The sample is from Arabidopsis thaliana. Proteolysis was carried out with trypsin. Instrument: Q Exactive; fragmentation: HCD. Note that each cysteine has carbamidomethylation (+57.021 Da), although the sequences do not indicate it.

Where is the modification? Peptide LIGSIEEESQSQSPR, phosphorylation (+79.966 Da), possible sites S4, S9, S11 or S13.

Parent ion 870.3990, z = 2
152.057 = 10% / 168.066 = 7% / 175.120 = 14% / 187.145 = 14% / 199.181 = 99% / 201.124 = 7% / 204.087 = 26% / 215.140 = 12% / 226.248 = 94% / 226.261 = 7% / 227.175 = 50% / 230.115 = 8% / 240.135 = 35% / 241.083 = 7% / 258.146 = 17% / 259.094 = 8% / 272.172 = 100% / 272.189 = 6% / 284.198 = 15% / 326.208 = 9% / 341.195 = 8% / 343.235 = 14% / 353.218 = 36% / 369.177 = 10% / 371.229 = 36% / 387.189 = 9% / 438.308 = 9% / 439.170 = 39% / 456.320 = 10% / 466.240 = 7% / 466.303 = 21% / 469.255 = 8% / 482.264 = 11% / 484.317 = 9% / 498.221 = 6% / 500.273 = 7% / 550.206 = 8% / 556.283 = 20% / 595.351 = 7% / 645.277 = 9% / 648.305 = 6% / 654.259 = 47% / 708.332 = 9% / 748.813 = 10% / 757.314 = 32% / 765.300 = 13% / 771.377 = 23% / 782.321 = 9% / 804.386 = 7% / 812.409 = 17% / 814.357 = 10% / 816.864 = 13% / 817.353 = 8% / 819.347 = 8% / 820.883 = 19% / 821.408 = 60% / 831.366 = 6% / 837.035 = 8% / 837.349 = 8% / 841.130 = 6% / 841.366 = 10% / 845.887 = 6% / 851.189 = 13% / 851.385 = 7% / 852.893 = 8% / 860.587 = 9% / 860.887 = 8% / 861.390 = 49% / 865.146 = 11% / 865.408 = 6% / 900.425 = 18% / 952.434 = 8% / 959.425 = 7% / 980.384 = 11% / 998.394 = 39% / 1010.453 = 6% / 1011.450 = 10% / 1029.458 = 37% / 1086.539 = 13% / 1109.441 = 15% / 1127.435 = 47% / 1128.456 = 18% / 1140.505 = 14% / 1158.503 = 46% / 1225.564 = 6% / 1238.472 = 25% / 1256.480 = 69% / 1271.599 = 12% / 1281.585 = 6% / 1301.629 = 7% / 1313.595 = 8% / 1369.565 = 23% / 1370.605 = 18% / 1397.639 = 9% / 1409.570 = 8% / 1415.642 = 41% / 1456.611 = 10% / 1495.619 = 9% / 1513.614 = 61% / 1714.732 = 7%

Site: S13. Peptide: LIGSIEEESQSQS(ph)PR. The observation of y3+ at 439.170 and b12+ at 1301.629 is consistent with S13 and inconsistent with S11. Agreement with y3+ at 439.170, y5+ at 654.259 and b10+ at 1086.539 is found for S13 but not for S9. ion(s): y5+ at 654.259, y9+ at 1127.435 and y10+ at 1256.480 | fits: S13 | does not fit: S4.

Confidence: almost certain
Fragment assignments:
y2+ 272.172
a2+ 199.181
y10+ 1256.480
y13+ 1513.614
p-H3PO4++ 821.408
b2+ 227.175
p-H2O++ 861.390
y5+ 654.259
y9+ 1127.435
y10-H3PO4+ 1158.503
y13-H3PO4+ 1415.642
y3+ 439.170
y8+ 998.394
y9-H3PO4+ 1029.458
b4-H2O+ 353.218
b4+ 371.229
internal IGS-H2O 240.135
y13++ 757.314
y10-H2O+ 1238.472
y11+ 1369.565
y7-H3PO4+ 771.377
b5-H2O+ 466.303
y5-H3PO4+ 556.283
y8-H3PO4+ 900.425
internal IGS 258.146
y9-H2O+ 1109.441
b3+ 284.198
a4+ 343.235
y1+ 175.120
b10+ 1086.539
y6-NH3+ 765.300
y11-H3PO4+ 1271.599
y8-H2O+ 980.384
y12+ 1456.611
a5+ 456.320
internal GSIE 387.189
y13-H3PO4++ 708.332
b5+ 484.317
y6+ 782.321
y13-H2O+ 1495.619
y4-H3PO4+ 469.255
y3-H3PO4+ 341.195
internal EE 259.094
y4-NH3+ 550.206
b12+ 1301.629
internal EE-H2O 241.083
b6-H2O+ 595.351
internal SI 201.124